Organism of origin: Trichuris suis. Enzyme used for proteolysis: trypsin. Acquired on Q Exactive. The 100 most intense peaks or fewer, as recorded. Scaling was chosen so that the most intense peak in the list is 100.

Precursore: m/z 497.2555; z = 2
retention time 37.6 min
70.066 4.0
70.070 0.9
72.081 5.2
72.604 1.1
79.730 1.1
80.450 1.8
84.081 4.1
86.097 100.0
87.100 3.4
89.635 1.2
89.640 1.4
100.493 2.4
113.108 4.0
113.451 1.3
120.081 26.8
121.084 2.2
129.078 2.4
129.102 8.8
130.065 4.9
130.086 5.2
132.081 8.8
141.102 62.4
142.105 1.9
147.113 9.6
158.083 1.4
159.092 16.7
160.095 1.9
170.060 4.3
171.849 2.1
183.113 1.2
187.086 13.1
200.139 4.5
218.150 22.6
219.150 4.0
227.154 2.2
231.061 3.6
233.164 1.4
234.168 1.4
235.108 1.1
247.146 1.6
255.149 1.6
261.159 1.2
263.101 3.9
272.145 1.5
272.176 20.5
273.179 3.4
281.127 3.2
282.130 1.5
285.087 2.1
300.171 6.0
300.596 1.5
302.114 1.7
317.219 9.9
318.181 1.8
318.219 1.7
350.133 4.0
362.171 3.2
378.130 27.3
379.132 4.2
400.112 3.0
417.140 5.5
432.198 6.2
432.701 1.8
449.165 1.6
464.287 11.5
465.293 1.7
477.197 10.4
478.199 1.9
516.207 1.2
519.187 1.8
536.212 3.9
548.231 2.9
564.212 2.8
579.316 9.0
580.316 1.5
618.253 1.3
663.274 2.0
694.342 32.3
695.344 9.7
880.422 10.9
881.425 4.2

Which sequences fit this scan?
1. LWDDFVAK	high, 99%

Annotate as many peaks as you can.
72.081 = immonium V; 84.081 = immonium K-NH3; 86.097 = immonium L/I; 87.100 = immonium L/I isotope; 120.081 = immonium F; 121.084 = immonium F isotope; 129.102 = y1-H2O; 130.086 = y1-NH3; 147.113 = y1; 159.092 = immonium W; 160.095 = immonium W isotope; 200.139 = y2-H2O; 218.150 = y2; 219.150 = int FV-CO; 231.061 = int DD; 235.108 = int DF-CO; 247.146 = int FV; 263.101 = int DF; 272.176 = a2; 273.179 = a2 isotope; 300.171 = b2; 302.114 = int WD; 317.219 = y3; 318.181 = int FVA; 318.219 = y3 isotope; 362.171 = int DFV; 378.130 = int DDF; 379.132 = int DDF isotope; 417.140 = int WDD; 432.198 = y7-NH3^2+; 432.701 = y7-NH3^2+ isotope; 464.287 = y4; 465.293 = y4 isotope; 477.197 = int DDFV; 478.199 = int DDFV isotope; 564.212 = int WDDF; 579.316 = y5; 580.316 = y5 isotope; 694.342 = y6; 695.344 = y6 isotope; 880.422 = y7; 881.425 = y7 isotope

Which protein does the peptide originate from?
Uncharacterized protein (M513_10152, A0A085LVK4), residues 323 to 330 (shared; other genes: 1).